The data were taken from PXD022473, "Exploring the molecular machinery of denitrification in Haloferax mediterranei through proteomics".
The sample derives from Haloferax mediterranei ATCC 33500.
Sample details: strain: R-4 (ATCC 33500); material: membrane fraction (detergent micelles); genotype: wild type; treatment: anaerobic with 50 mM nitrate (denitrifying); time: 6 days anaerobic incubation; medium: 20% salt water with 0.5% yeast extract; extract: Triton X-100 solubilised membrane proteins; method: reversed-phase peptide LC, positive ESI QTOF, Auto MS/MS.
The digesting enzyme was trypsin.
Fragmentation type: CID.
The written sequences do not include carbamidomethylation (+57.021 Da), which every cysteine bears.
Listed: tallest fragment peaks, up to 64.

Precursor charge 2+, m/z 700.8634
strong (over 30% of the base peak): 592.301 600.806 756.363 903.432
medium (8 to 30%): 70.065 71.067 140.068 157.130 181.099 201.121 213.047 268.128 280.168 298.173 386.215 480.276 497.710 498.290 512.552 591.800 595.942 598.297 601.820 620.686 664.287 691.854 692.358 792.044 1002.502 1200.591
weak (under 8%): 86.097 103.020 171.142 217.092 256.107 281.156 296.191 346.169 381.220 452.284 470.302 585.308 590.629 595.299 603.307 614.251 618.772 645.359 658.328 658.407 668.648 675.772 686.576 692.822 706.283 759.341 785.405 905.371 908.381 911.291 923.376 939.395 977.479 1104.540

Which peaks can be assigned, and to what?
386.215,y(3)+ +NPR
598.297,y(5)+ +PD
756.363,y(7)+ +GT
903.432,y(8)+ +F
1002.502,y(9)+ +V
1200.591,y(11)+ +PT
600.806,y(11)++
201.121,b(2)+ +LS
298.173,b(3)+ +P
498.290,b(5)+ +TV
645.359,b(6)+ +F
591.800,y(11)-H2O++
592.301,y(11)-NH3++
280.168,b(3)-H2O+
381.220,b(4)-H2O+
480.276,b(5)-H2O+
785.405,b(8)-H2O+
691.854,precursor-H2O++
692.358,precursor-NH3++
70.065,Imm-P
86.097,Imm-L/I

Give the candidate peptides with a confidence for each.
1. LSPTVFGTPDNPR - 99%